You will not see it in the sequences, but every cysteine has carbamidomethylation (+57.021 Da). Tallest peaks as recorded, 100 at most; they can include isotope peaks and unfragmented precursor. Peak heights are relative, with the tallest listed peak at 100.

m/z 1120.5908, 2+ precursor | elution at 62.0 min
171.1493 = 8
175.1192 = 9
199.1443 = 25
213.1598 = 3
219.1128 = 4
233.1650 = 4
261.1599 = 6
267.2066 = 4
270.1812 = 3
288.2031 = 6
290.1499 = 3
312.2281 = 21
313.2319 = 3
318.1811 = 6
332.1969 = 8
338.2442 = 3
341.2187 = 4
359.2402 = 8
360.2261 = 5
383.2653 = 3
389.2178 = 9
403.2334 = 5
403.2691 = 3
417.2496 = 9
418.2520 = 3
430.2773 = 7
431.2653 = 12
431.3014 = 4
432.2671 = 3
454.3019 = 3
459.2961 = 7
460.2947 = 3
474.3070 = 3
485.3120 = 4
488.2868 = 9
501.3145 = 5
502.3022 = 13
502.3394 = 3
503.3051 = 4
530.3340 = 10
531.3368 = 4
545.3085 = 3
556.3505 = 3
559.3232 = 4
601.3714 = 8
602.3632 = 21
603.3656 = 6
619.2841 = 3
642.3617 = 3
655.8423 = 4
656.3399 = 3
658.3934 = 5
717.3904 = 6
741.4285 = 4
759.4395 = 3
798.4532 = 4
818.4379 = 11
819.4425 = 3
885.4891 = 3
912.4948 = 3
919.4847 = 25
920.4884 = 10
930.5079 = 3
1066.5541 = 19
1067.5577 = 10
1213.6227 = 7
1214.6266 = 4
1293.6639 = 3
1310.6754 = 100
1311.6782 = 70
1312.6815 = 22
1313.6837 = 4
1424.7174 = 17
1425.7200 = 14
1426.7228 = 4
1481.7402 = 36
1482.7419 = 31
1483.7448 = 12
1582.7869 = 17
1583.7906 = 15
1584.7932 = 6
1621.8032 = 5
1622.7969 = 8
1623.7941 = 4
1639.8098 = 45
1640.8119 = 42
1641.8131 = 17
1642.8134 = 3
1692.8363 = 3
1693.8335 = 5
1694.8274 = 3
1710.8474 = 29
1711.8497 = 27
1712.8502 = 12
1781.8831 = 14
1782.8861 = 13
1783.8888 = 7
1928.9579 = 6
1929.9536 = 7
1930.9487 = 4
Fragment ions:
y12 1310.6754
y12 isotope 1311.6782
y16 1639.8098
y16 isotope 1640.8119
y14 1481.7402
y14 isotope 1482.7419
y17 1710.8474
y17 isotope 1711.8497
y9 919.4847
b2 199.1443
y12 2nd isotope 1312.6815
b3 312.2281
y6 602.3632
y10 1066.5541
y15 1582.7869
y13 1424.7174
y16 2nd isotope 1641.8131
y15 isotope 1583.7906
y18 1781.8831
y13 isotope 1425.7200
y18 isotope 1782.8861
internal VIFA 431.2653
y17 2nd isotope 1712.8502
y14 2nd isotope 1483.7448
y8 818.4379
b5 530.3340
y10 isotope 1067.5577
y9 isotope 920.4884
y1 175.1192
y3 359.2402
internal IFA 332.1969
a2 171.1493
b6 601.3714
y16-NH3 1622.7969
y11 1213.6227
y18 2nd isotope 1783.8888
y19 isotope 1929.9536
b4 459.2961
y4 430.2773
y7 717.3904
internal IF 261.1599
y19 1928.9579
y6 isotope 603.3656
y2 288.2031
y15 2nd isotope 1584.7932
y17-NH3 1693.8335
y5 501.3145
b16-NH3 1621.8032
internal VIF 360.2261
b7 658.3934
internal IFAA 403.2334
y16-NH3 isotope 1623.7941
y11 isotope 1214.6266
b9-H2O 798.4532
y13 2nd isotope 1426.7228
a4 431.3014
y19 2nd isotope 1930.9487
internal FA 219.1128
b8-H2O 741.4285
internal IF-CO 233.1650
y12^2 655.8423
b5 isotope 531.3368
y12 3rd isotope 1313.6837
internal FAA 290.1499
b8 759.4395
b10 930.5079
internal VIFA isotope 432.2671
y12^2 isotope 656.3399
y17-H2O 1692.8363
b3 isotope 313.2319
internal VI 213.1598
b10-H2O 912.4948
y8 isotope 819.4425
y16 3rd isotope 1642.8134
a5 502.3394
y17-NH3 isotope 1694.8274
Proposed peptide: VVIFAAGTGNPFFTTDTAAALR [secure, 99%]
Molecular formula: C103H158N26O30; Calculated monoisotopic mass: 2239.1637 Da; Matched intensity: 90%; Bonds covered: 20 of 21; Protein: Uridylate kinase (pyrH, Q0KA18); Organism: Cupriavidus necator; Precursor neutral mass: 2239.167 Da; Stretches of unproven order: none

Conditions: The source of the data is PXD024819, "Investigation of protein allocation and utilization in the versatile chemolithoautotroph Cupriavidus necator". Biological source: Cupriavidus necator H16. Sample details: strain: H16 (DSM 428); genome: GCA_000009285.2; material: whole cells; setting: chemostat steady state; medium: minimal medium, ammonium limitation (fructose carbon source); dilution rate: 0.25 per hour. Digested with trypsin. Note that the data were acquired on Q Exactive HF with HCD fragmentation.